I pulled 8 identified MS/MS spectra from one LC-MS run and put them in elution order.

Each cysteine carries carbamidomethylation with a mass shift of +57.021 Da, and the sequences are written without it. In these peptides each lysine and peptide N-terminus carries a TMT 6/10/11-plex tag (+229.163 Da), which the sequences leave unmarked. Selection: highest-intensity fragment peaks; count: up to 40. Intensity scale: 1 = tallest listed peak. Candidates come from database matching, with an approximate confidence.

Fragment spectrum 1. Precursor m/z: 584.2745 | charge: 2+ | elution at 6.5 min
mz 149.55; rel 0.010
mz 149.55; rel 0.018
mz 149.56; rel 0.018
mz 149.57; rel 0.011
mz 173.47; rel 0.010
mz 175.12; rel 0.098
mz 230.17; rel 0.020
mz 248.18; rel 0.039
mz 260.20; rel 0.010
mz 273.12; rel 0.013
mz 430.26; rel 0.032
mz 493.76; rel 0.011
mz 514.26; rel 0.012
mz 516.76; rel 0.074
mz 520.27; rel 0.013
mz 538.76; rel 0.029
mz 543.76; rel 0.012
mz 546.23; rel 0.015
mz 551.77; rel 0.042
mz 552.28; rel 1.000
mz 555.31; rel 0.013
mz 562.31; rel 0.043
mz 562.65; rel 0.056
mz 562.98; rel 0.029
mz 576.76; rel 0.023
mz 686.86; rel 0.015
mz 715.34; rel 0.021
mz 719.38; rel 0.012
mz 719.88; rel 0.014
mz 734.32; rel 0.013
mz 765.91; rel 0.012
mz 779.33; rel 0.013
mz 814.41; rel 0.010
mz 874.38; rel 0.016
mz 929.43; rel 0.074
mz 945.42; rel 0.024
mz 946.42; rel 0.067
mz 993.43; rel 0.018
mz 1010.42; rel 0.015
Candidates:
- GM[Oxidation]NACVDR | 0.90
Peak labels:
mz 149.55; rel 0.010; label n/a
mz 149.55; rel 0.018; label n/a
mz 149.56; rel 0.018; label n/a
mz 149.57; rel 0.011; label n/a
mz 173.47; rel 0.010; label n/a
mz 175.12; rel 0.098; label y1
mz 230.17; rel 0.020; label whole tag
mz 248.18; rel 0.039; label n/a
mz 260.20; rel 0.010; label n/a
mz 273.12; rel 0.013; label y2-NH3
mz 430.26; rel 0.032; label n/a
mz 493.76; rel 0.011; label n/a
mz 514.26; rel 0.012; label n/a
mz 516.76; rel 0.074; label n/a
mz 520.27; rel 0.013; label a3
mz 538.76; rel 0.029; label n/a
mz 543.76; rel 0.012; label n/a
mz 546.23; rel 0.015; label n/a
mz 551.77; rel 0.042; label n/a
mz 552.28; rel 1.000; label p-CH4SO++
mz 555.31; rel 0.013; label b4-CH4SO
mz 562.31; rel 0.043; label n/a
mz 562.65; rel 0.056; label n/a
mz 562.98; rel 0.029; label n/a
mz 576.76; rel 0.023; label n/a
mz 686.86; rel 0.015; label n/a
mz 715.34; rel 0.021; label b5-CH4SO
mz 719.38; rel 0.012; label n/a
mz 719.88; rel 0.014; label n/a
mz 734.32; rel 0.013; label y6
mz 765.91; rel 0.012; label n/a
mz 779.33; rel 0.013; label b5
mz 814.41; rel 0.010; label b6-CH4SO
mz 874.38; rel 0.016; label n/a
mz 929.43; rel 0.074; label b7-CH4SO
mz 945.42; rel 0.024; label n/a
mz 946.42; rel 0.067; label n/a
mz 993.43; rel 0.018; label b7
mz 1010.42; rel 0.015; label n/a

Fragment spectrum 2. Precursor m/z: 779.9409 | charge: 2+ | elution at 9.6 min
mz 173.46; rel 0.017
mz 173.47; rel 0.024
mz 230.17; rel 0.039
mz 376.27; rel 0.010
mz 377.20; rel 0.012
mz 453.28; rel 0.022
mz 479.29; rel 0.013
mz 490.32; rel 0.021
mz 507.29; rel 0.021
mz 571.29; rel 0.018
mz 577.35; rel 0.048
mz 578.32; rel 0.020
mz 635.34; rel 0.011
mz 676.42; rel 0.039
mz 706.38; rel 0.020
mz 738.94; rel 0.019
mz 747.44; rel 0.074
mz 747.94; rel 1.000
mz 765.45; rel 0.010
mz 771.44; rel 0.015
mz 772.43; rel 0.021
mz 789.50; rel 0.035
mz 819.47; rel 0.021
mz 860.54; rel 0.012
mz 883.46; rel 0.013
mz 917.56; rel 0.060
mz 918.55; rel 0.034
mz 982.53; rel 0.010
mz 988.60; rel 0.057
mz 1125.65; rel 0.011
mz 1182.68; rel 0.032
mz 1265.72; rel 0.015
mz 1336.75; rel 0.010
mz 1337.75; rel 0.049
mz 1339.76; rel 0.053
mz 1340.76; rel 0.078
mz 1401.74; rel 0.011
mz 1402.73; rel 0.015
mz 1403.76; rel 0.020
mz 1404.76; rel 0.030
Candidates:
- M[Oxidation]GHAGAIVSGGK | 0.99
Peak labels:
mz 173.46; rel 0.017; label n/a
mz 173.47; rel 0.024; label n/a
mz 230.17; rel 0.039; label whole tag
mz 376.27; rel 0.010; label y1
mz 377.20; rel 0.012; label b1
mz 453.28; rel 0.022; label n/a
mz 479.29; rel 0.013; label n/a
mz 490.32; rel 0.021; label y3
mz 507.29; rel 0.021; label b3-CH4SO
mz 571.29; rel 0.018; label b3
mz 577.35; rel 0.048; label y4
mz 578.32; rel 0.020; label n/a
mz 635.34; rel 0.011; label b5-CH4SO
mz 676.42; rel 0.039; label y5
mz 706.38; rel 0.020; label b6-CH4SO
mz 738.94; rel 0.019; label n/a
mz 747.44; rel 0.074; label n/a
mz 747.94; rel 1.000; label p-CH4SO++
mz 765.45; rel 0.010; label n/a
mz 771.44; rel 0.015; label n/a
mz 772.43; rel 0.021; label n/a
mz 789.50; rel 0.035; label y6
mz 819.47; rel 0.021; label b7-CH4SO
mz 860.54; rel 0.012; label y7
mz 883.46; rel 0.013; label b7
mz 917.56; rel 0.060; label y8
mz 918.55; rel 0.034; label n/a
mz 982.53; rel 0.010; label b8
mz 988.60; rel 0.057; label y9
mz 1125.65; rel 0.011; label y10
mz 1182.68; rel 0.032; label y11
mz 1265.72; rel 0.015; label n/a
mz 1336.75; rel 0.010; label n/a
mz 1337.75; rel 0.049; label n/a
mz 1339.76; rel 0.053; label n/a
mz 1340.76; rel 0.078; label n/a
mz 1401.74; rel 0.011; label n/a
mz 1402.73; rel 0.015; label n/a
mz 1403.76; rel 0.020; label n/a
mz 1404.76; rel 0.030; label n/a

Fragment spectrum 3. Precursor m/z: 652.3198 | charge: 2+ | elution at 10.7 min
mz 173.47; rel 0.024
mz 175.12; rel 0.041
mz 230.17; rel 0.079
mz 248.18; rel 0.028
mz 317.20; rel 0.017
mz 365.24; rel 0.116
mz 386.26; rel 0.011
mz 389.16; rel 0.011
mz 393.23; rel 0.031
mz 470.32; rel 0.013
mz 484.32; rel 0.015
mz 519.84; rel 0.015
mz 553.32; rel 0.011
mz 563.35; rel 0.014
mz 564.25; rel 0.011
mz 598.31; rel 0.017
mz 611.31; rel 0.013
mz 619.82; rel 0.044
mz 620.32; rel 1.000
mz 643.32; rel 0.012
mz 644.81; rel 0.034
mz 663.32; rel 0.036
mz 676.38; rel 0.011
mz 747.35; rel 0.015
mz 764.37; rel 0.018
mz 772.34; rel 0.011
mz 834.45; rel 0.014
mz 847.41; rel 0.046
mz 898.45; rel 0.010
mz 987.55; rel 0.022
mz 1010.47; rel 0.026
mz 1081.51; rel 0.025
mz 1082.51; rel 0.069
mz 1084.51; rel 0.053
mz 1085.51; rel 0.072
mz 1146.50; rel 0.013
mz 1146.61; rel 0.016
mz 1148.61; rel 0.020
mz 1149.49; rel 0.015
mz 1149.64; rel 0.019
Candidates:
- YM[Oxidation]TVGTCAR | 0.90
Peak labels:
mz 173.47; rel 0.024; label n/a
mz 175.12; rel 0.041; label y1
mz 230.17; rel 0.079; label whole tag
mz 248.18; rel 0.028; label n/a
mz 317.20; rel 0.017; label n/a
mz 365.24; rel 0.116; label a1
mz 386.26; rel 0.011; label n/a
mz 389.16; rel 0.011; label y3-NH3
mz 393.23; rel 0.031; label b1
mz 470.32; rel 0.013; label n/a
mz 484.32; rel 0.015; label n/a
mz 519.84; rel 0.015; label n/a
mz 553.32; rel 0.011; label n/a
mz 563.35; rel 0.014; label n/a
mz 564.25; rel 0.011; label y5
mz 598.31; rel 0.017; label n/a
mz 611.31; rel 0.013; label n/a
mz 619.82; rel 0.044; label n/a
mz 620.32; rel 1.000; label p-CH4SO++
mz 643.32; rel 0.012; label p-H2O++
mz 644.81; rel 0.034; label n/a
mz 663.32; rel 0.036; label y6
mz 676.38; rel 0.011; label b4-CH4SO
mz 747.35; rel 0.015; label y7-NH3
mz 764.37; rel 0.018; label y7
mz 772.34; rel 0.011; label n/a
mz 834.45; rel 0.014; label b6-CH4SO
mz 847.41; rel 0.046; label y8-CH4SO
mz 898.45; rel 0.010; label b6
mz 987.55; rel 0.022; label n/a
mz 1010.47; rel 0.026; label n/a
mz 1081.51; rel 0.025; label n/a
mz 1082.51; rel 0.069; label n/a
mz 1084.51; rel 0.053; label n/a
mz 1085.51; rel 0.072; label n/a
mz 1146.50; rel 0.013; label n/a
mz 1146.61; rel 0.016; label n/a
mz 1148.61; rel 0.020; label n/a
mz 1149.49; rel 0.015; label n/a
mz 1149.64; rel 0.019; label n/a

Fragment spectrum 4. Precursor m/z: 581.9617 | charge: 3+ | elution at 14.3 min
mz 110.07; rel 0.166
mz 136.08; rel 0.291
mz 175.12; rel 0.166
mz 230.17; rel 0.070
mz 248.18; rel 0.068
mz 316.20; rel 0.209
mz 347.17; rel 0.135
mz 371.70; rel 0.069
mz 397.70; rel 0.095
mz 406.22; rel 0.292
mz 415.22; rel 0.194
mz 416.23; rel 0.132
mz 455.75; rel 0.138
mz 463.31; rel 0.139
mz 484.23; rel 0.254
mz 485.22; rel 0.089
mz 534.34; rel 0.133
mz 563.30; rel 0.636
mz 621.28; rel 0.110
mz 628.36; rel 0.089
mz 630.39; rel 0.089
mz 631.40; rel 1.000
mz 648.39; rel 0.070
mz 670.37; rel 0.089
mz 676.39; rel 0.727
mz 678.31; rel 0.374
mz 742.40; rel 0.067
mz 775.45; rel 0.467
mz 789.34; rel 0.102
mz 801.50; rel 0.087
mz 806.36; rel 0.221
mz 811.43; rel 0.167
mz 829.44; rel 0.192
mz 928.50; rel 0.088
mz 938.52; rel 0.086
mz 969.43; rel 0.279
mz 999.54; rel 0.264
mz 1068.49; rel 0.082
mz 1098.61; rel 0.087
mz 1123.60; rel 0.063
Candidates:
- DAFIVYQGHHGDR | 0.99
Peak labels:
mz 110.07; rel 0.166; label immonium H
mz 136.08; rel 0.291; label immonium Y
mz 175.12; rel 0.166; label y1
mz 230.17; rel 0.070; label whole tag
mz 248.18; rel 0.068; label n/a
mz 316.20; rel 0.209; label n/a
mz 347.17; rel 0.135; label y3
mz 371.70; rel 0.069; label n/a
mz 397.70; rel 0.095; label n/a
mz 406.22; rel 0.292; label n/a
mz 415.22; rel 0.194; label n/a
mz 416.23; rel 0.132; label b2
mz 455.75; rel 0.138; label n/a
mz 463.31; rel 0.139; label n/a
mz 484.23; rel 0.254; label y4
mz 485.22; rel 0.089; label y8++
mz 534.34; rel 0.133; label n/a
mz 563.30; rel 0.636; label b3
mz 621.28; rel 0.110; label y5
mz 628.36; rel 0.089; label n/a
mz 630.39; rel 0.089; label n/a
mz 631.40; rel 1.000; label n/a
mz 648.39; rel 0.070; label a4
mz 670.37; rel 0.089; label n/a
mz 676.39; rel 0.727; label b4
mz 678.31; rel 0.374; label y6
mz 742.40; rel 0.067; label n/a
mz 775.45; rel 0.467; label b5
mz 789.34; rel 0.102; label y7-NH3
mz 801.50; rel 0.087; label n/a
mz 806.36; rel 0.221; label y7
mz 811.43; rel 0.167; label n/a
mz 829.44; rel 0.192; label n/a
mz 928.50; rel 0.088; label n/a
mz 938.52; rel 0.086; label b6
mz 969.43; rel 0.279; label y8
mz 999.54; rel 0.264; label n/a
mz 1068.49; rel 0.082; label y9
mz 1098.61; rel 0.087; label n/a
mz 1123.60; rel 0.063; label b8

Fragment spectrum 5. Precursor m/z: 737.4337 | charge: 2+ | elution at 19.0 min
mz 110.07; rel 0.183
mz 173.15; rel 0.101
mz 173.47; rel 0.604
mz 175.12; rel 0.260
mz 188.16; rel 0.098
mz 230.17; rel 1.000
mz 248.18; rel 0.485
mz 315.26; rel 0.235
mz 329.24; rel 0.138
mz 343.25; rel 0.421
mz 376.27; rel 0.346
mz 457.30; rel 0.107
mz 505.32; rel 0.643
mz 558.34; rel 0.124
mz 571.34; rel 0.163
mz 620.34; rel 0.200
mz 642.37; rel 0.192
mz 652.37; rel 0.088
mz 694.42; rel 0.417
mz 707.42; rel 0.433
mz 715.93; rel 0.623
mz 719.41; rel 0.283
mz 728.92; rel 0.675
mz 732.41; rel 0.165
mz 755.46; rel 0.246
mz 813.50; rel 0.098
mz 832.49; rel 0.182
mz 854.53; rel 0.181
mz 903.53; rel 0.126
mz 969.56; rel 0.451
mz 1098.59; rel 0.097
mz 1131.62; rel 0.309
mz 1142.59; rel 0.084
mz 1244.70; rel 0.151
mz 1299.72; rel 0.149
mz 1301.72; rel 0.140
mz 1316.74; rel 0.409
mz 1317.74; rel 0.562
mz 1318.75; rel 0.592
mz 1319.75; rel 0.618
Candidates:
- INNAIVDEK | 0.99
Peak labels:
mz 110.07; rel 0.183; label n/a
mz 173.15; rel 0.101; label n/a
mz 173.47; rel 0.604; label n/a
mz 175.12; rel 0.260; label n/a
mz 188.16; rel 0.098; label n/a
mz 230.17; rel 1.000; label whole tag
mz 248.18; rel 0.485; label n/a
mz 315.26; rel 0.235; label a1
mz 329.24; rel 0.138; label n/a
mz 343.25; rel 0.421; label b1
mz 376.27; rel 0.346; label y1
mz 457.30; rel 0.107; label b2
mz 505.32; rel 0.643; label y2
mz 558.34; rel 0.124; label n/a
mz 571.34; rel 0.163; label b3
mz 620.34; rel 0.200; label y3
mz 642.37; rel 0.192; label b4
mz 652.37; rel 0.088; label n/a
mz 694.42; rel 0.417; label n/a
mz 707.42; rel 0.433; label n/a
mz 715.93; rel 0.623; label n/a
mz 719.41; rel 0.283; label y4
mz 728.92; rel 0.675; label p-NH3++
mz 732.41; rel 0.165; label n/a
mz 755.46; rel 0.246; label b5
mz 813.50; rel 0.098; label n/a
mz 832.49; rel 0.182; label y5
mz 854.53; rel 0.181; label b6
mz 903.53; rel 0.126; label y6
mz 969.56; rel 0.451; label b7
mz 1098.59; rel 0.097; label b8
mz 1131.62; rel 0.309; label y8
mz 1142.59; rel 0.084; label n/a
mz 1244.70; rel 0.151; label n/a
mz 1299.72; rel 0.149; label n/a
mz 1301.72; rel 0.140; label n/a
mz 1316.74; rel 0.409; label n/a
mz 1317.74; rel 0.562; label n/a
mz 1318.75; rel 0.592; label n/a
mz 1319.75; rel 0.618; label n/a

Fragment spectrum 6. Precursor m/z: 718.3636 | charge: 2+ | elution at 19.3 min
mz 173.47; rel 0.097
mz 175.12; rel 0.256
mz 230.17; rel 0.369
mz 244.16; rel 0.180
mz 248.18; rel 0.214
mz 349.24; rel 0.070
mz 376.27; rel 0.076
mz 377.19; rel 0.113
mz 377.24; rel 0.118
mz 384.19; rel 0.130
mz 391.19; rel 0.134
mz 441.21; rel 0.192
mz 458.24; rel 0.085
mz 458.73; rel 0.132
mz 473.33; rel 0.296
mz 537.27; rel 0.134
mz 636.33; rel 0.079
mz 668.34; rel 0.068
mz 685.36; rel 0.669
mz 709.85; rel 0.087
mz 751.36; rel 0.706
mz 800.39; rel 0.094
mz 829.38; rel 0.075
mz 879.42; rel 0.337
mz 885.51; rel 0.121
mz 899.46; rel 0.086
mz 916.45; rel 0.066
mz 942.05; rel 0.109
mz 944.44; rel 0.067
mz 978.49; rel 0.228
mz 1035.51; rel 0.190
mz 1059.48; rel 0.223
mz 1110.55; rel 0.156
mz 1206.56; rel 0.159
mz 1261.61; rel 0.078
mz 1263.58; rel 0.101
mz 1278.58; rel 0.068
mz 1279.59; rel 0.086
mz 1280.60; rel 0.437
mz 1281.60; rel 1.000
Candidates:
- FCVDQVGPER | 0.99
Peak labels:
mz 173.47; rel 0.097; label n/a
mz 175.12; rel 0.256; label y1
mz 230.17; rel 0.369; label whole tag
mz 244.16; rel 0.180; label n/a
mz 248.18; rel 0.214; label n/a
mz 349.24; rel 0.070; label a1
mz 376.27; rel 0.076; label n/a
mz 377.19; rel 0.113; label n/a
mz 377.24; rel 0.118; label b1
mz 384.19; rel 0.130; label y3-NH3
mz 391.19; rel 0.134; label n/a
mz 441.21; rel 0.192; label y4-NH3
mz 458.24; rel 0.085; label y4
mz 458.73; rel 0.132; label n/a
mz 473.33; rel 0.296; label n/a
mz 537.27; rel 0.134; label b2
mz 636.33; rel 0.079; label b3
mz 668.34; rel 0.068; label y6-NH3
mz 685.36; rel 0.669; label y6
mz 709.85; rel 0.087; label p-NH3++
mz 751.36; rel 0.706; label b4
mz 800.39; rel 0.094; label y7
mz 829.38; rel 0.075; label n/a
mz 879.42; rel 0.337; label b5
mz 885.51; rel 0.121; label n/a
mz 899.46; rel 0.086; label y8
mz 916.45; rel 0.066; label n/a
mz 942.05; rel 0.109; label n/a
mz 944.44; rel 0.067; label n/a
mz 978.49; rel 0.228; label b6
mz 1035.51; rel 0.190; label b7
mz 1059.48; rel 0.223; label y9
mz 1110.55; rel 0.156; label n/a
mz 1206.56; rel 0.159; label n/a
mz 1261.61; rel 0.078; label b9
mz 1263.58; rel 0.101; label n/a
mz 1278.58; rel 0.068; label n/a
mz 1279.59; rel 0.086; label n/a
mz 1280.60; rel 0.437; label n/a
mz 1281.60; rel 1.000; label n/a

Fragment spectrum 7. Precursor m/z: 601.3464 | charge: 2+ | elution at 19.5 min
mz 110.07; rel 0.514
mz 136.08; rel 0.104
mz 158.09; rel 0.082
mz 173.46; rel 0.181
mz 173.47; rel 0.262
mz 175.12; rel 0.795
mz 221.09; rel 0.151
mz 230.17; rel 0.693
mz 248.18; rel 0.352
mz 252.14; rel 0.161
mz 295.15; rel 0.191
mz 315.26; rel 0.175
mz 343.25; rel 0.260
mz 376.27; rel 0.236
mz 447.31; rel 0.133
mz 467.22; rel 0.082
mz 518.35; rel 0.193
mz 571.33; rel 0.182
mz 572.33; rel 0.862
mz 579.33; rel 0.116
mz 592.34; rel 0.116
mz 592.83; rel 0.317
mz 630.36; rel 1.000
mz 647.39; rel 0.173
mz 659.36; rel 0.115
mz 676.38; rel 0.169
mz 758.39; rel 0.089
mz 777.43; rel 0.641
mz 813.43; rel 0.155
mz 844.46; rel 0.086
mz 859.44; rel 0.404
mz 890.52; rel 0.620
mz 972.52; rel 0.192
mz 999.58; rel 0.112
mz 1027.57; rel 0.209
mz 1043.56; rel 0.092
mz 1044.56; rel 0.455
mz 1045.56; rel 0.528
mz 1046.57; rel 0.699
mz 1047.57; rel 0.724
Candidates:
- LTADFIHR | 0.99
Peak labels:
mz 110.07; rel 0.514; label immonium H
mz 136.08; rel 0.104; label n/a
mz 158.09; rel 0.082; label y1-NH3
mz 173.46; rel 0.181; label n/a
mz 173.47; rel 0.262; label n/a
mz 175.12; rel 0.795; label y1
mz 221.09; rel 0.151; label n/a
mz 230.17; rel 0.693; label whole tag
mz 248.18; rel 0.352; label n/a
mz 252.14; rel 0.161; label n/a
mz 295.15; rel 0.191; label y2-NH3
mz 315.26; rel 0.175; label a1
mz 343.25; rel 0.260; label b1
mz 376.27; rel 0.236; label n/a
mz 447.31; rel 0.133; label n/a
mz 467.22; rel 0.082; label n/a
mz 518.35; rel 0.193; label n/a
mz 571.33; rel 0.182; label n/a
mz 572.33; rel 0.862; label y4
mz 579.33; rel 0.116; label n/a
mz 592.34; rel 0.116; label p-H2O++
mz 592.83; rel 0.317; label p-NH3++
mz 630.36; rel 1.000; label b4
mz 647.39; rel 0.173; label n/a
mz 659.36; rel 0.115; label n/a
mz 676.38; rel 0.169; label n/a
mz 758.39; rel 0.089; label y6
mz 777.43; rel 0.641; label b5
mz 813.43; rel 0.155; label n/a
mz 844.46; rel 0.086; label n/a
mz 859.44; rel 0.404; label y7
mz 890.52; rel 0.620; label b6
mz 972.52; rel 0.192; label n/a
mz 999.58; rel 0.112; label a7
mz 1027.57; rel 0.209; label b7
mz 1043.56; rel 0.092; label n/a
mz 1044.56; rel 0.455; label n/a
mz 1045.56; rel 0.528; label n/a
mz 1046.57; rel 0.699; label n/a
mz 1047.57; rel 0.724; label n/a

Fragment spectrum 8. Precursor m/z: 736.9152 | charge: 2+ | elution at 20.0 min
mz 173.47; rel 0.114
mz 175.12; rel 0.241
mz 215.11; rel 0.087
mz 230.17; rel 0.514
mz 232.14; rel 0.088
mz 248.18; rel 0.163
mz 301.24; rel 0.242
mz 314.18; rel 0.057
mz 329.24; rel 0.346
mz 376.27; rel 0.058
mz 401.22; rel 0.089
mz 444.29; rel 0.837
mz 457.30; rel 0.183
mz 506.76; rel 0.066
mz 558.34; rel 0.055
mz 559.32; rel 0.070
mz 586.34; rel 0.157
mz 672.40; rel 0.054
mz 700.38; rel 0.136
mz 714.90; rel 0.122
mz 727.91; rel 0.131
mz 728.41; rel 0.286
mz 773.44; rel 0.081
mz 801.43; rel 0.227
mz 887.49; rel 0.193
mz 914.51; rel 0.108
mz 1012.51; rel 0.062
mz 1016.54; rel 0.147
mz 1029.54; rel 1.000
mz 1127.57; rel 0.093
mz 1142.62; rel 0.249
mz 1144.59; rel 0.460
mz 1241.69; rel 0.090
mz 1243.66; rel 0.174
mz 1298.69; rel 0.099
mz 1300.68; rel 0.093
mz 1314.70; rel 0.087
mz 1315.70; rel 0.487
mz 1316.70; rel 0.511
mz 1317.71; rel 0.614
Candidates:
- VQENTIDLVGR | 0.99
Peak labels:
mz 173.47; rel 0.114; label n/a
mz 175.12; rel 0.241; label y1
mz 215.11; rel 0.087; label y2-NH3
mz 230.17; rel 0.514; label whole tag
mz 232.14; rel 0.088; label y2
mz 248.18; rel 0.163; label n/a
mz 301.24; rel 0.242; label a1
mz 314.18; rel 0.057; label y3-NH3
mz 329.24; rel 0.346; label b1
mz 376.27; rel 0.058; label n/a
mz 401.22; rel 0.089; label n/a
mz 444.29; rel 0.837; label y4
mz 457.30; rel 0.183; label b2
mz 506.76; rel 0.066; label n/a
mz 558.34; rel 0.055; label a3
mz 559.32; rel 0.070; label y5
mz 586.34; rel 0.157; label b3
mz 672.40; rel 0.054; label y6
mz 700.38; rel 0.136; label b4
mz 714.90; rel 0.122; label n/a
mz 727.91; rel 0.131; label p-H2O++
mz 728.41; rel 0.286; label p-NH3++
mz 773.44; rel 0.081; label n/a
mz 801.43; rel 0.227; label b5
mz 887.49; rel 0.193; label y8
mz 914.51; rel 0.108; label b6
mz 1012.51; rel 0.062; label b7-NH3
mz 1016.54; rel 0.147; label y9
mz 1029.54; rel 1.000; label b7
mz 1127.57; rel 0.093; label y10-NH3
mz 1142.62; rel 0.249; label b8
mz 1144.59; rel 0.460; label y10
mz 1241.69; rel 0.090; label b9
mz 1243.66; rel 0.174; label n/a
mz 1298.69; rel 0.099; label n/a
mz 1300.68; rel 0.093; label n/a
mz 1314.70; rel 0.087; label n/a
mz 1315.70; rel 0.487; label n/a
mz 1316.70; rel 0.511; label n/a
mz 1317.71; rel 0.614; label n/a

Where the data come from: Sample species: Thermochaetoides thermophila. Conditions of this sample: strain: CGMCC 3.17990; material: mycelium; medium: CCM medium; time: 3 days growth; temperature: 30, 50 and 55 °C mixed in one TMT set; fraction: 14. Proteins were subjected to digestion with trypsin. The instrument in this experiment was Q Exactive Plus; ions were fragmented by HCD.